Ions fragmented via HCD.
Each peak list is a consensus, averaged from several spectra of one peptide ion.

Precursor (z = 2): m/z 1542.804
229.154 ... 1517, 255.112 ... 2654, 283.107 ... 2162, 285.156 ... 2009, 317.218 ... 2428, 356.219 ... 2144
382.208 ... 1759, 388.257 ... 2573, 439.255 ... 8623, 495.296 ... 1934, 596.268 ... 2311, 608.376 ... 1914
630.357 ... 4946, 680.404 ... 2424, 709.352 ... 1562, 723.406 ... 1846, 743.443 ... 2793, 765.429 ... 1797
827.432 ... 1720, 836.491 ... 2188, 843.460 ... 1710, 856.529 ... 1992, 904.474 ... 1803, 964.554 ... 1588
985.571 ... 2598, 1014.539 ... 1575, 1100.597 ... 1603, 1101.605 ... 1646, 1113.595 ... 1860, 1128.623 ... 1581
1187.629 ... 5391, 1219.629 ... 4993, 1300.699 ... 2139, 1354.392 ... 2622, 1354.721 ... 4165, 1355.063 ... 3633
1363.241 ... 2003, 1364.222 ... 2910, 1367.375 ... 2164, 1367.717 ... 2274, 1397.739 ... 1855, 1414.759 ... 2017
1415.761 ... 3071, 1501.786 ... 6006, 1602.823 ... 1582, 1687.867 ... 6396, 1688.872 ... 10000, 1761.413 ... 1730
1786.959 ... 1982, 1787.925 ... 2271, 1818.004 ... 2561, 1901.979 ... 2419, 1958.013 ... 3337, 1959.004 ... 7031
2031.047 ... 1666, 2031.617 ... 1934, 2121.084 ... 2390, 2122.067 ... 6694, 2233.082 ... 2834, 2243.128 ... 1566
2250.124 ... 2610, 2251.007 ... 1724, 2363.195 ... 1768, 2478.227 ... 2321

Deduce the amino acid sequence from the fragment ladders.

Precursor record: m/z 1542.804 | charge 2+ | neutral mass 3083.593 Da.

The y series goes from the C-terminus, and its starting value is water plus a proton (19.018):
y? 317.218: +298.200 = an unresolved gap
y? 388.257: +71.039 = A
y? 630.357: +242.100 = possibly N + Q (order not shown)
y? 743.443: +113.086 = L/I
y? 856.529: +113.086 = L/I
y? 985.571: +129.042 = E
y? 1100.597: +115.026 = D
y? 1187.629: +87.032 = S
y? 1300.699: +113.070 = L/I
y? 1414.759: +114.060 = N
y? 1501.786: +87.027 = S
y? 1687.867: +186.081 = W
y? 1958.013: +270.146 = possibly N + R (order not shown)
y? 2121.084: +163.071 = Y
Last y -> MH+ (whole peptide): 963.52 = an unresolved gap

b ladder, read from the N-terminal end, beginning with a proton (1.007):
b? 285.156: +284.149 = possibly Q + R (order not shown)
b? 382.208: +97.052 = P
b? 495.296: +113.088 = L/I
b? 608.376: +113.080 = L/I
b? 723.406: +115.030 = D
b? 836.491: +113.085 = L/I
b? 964.554: +128.063 = Q
b? 1397.739: +433.185 = an unresolved gap

What the steps support is [gap 284.149]PLLDLQY[gap 270.146]WSNLSDELL[gap 242.100]A[gap 298.200]; they leave the rest open. L is written for L/I.

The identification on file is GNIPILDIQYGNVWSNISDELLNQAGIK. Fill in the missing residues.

GNI weighs 284.148, for the gap of 284.149.
GNV weighs 270.133, for the gap of 270.146.
NQ weighs 242.102, for the gap of 242.100.
GIK weighs 298.200, for the gap of 298.200.
Calculated mass 3083.593 Da; observed 3083.593 Da.

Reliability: near certain
Interpreted peaks:
285.156	b3
317.218	y3
356.219	ELL internal
382.208	b4
388.257	y4
439.255	PILD internal
495.296	b5
608.376	b6
630.357	y6
680.404	PILDIQ internal
723.406	b7
743.443	y7
836.491	b8
856.529	y8
964.554	b9
985.571	y9
1100.597	y10
1101.605	y10+i
1187.629	y11
1300.699	y12
1397.739	b13
1414.759	y13
1415.761	y13+i
1501.786	y14
1687.867	y15
1688.872	y15+i
1786.959	y16
1958.013	y18
1959.004	y18+i
2121.084	y19